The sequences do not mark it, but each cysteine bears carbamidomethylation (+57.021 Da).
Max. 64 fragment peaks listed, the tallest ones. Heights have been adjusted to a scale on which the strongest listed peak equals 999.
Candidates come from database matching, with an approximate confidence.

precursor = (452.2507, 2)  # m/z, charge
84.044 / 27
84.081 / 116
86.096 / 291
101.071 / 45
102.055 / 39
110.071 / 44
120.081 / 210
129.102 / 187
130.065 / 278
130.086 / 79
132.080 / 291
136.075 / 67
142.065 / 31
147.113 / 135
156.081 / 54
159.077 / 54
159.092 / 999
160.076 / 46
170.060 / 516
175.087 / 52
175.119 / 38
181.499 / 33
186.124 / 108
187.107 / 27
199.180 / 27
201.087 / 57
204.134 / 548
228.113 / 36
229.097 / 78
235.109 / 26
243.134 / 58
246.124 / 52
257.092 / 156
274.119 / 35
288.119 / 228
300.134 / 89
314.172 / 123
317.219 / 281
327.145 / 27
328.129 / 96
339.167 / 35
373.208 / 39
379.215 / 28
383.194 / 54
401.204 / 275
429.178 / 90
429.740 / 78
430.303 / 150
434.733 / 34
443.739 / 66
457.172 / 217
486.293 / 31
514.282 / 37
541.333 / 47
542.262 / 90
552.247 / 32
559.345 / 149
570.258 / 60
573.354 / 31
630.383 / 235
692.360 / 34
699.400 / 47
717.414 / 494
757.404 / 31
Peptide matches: {"WSAELIGK": "99%"}
Modifications: none
Theoretical neutral mass: 902.4862 Da
Backbone bonds with an ion: 7 of 7
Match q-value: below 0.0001
From protein: Alpha-1,4 glucan phosphorylase (TGME49_310670, S8EYF4)
Measured neutral mass: 902.487 Da
Order not fixed by the main ion series: none
Peak assignments: 84.044 imm(E-H2O); 84.081 imm(K-NH3); 86.096 imm(L/I); 102.055 imm(E); 129.102 y1-H2O; 130.086 y1-NH3; 147.113 y1; 159.077 internal-SA; 159.092 imm(W); 186.124 y2-H2O; 187.107 y2-NH3; 201.087 internal-AE; 204.134 y2; 243.134 internal-EL; 246.124 a2; 274.119 b2; 288.119 internal-SAE; 314.172 internal-AEL; 317.219 y3; 327.145 b3-H2O; 401.204 internal-SAEL; 430.303 y4; 443.739 prec-NH3^2; 541.333 y5-H2O; 559.345 y5; 630.383 y6; 699.400 y7-H2O; 717.414 y7

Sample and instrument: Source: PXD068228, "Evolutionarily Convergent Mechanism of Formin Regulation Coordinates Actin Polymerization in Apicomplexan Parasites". The sample material stems from Toxoplasma gondii ME49. Sample details: strain: ME49; extract: in-gel tryptic digest. enzyme=trypsin. Instrument: Orbitrap Eclipse.